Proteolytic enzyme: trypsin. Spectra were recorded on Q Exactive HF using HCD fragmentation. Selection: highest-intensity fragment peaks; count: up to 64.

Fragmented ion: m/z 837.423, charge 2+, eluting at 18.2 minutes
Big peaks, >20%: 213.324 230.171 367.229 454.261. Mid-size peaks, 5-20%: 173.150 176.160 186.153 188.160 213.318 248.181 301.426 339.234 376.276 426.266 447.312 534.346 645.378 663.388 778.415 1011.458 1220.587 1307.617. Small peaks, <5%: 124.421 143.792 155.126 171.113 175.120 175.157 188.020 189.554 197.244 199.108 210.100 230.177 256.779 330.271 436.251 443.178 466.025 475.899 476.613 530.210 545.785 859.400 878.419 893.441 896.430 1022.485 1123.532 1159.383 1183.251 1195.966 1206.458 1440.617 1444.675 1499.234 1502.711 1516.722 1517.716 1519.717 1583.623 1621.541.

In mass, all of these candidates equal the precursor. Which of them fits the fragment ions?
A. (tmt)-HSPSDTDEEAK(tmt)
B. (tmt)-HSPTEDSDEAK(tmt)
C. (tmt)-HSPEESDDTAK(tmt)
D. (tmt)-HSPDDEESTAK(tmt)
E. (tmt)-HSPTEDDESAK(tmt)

(E)
How many b and y ions match? 7 for A, 11 for B, 11 for C, 7 for D and 14 for E.

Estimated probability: 0.99
Fragment matches: 171.113 = int(PT-CO); 199.108 = int(PT); 230.171 = intact tag; 339.234 = a1; 367.229 = b1; 376.276 = y1; 426.266 = a2; 436.251 = b2-H2O; 443.178 = int(PTED); 447.312 = y2; 454.261 = b2; 534.346 = y3; 645.378 = y4-H2O; 663.388 = y4; 778.415 = y5; 878.419 = b6-H2O; 893.441 = y6; 896.430 = b6; 1011.458 = b7; 1022.485 = y7; 1123.532 = y8; 1220.587 = y9; 1307.617 = y10